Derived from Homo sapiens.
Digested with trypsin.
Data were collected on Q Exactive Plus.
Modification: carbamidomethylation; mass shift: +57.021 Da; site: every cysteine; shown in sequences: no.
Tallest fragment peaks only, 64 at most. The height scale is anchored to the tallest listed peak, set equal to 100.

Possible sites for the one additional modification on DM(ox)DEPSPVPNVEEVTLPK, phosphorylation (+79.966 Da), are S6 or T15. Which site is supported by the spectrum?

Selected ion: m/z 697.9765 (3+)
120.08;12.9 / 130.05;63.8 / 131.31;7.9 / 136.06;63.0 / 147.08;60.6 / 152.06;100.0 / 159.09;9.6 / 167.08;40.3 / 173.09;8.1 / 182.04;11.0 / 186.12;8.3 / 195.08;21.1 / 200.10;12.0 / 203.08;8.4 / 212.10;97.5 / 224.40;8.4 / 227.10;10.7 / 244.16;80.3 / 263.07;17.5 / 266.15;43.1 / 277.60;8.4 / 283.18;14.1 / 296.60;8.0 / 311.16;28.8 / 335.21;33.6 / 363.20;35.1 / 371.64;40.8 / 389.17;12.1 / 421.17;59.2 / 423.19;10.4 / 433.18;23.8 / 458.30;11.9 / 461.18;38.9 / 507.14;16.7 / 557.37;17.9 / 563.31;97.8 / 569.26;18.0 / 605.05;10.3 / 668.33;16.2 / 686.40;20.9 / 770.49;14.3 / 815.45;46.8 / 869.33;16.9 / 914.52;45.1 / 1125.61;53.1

Localized to S6: DM(ox)DEPS(ph)PVPNVEEVTLPK. A modification at S6 accounts for y(10)++ at 563.31, y(7) at 815.45 and y(10) at 1125.61, whereas one at T15 does not.

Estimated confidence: high, 99%
Peak assignments:
244.16  y(2)
458.30  y(4)
557.37  y(5)
686.40  y(6)
815.45  y(7)
914.52  y(8)
1125.61  y(10)
563.31  y(10)++
263.07  b(2)
507.14  b(4)
869.33  b(8)-H3PO4
461.18  internal PS(ph)PV
569.26  internal PNVEE
668.33  internal PNVEEV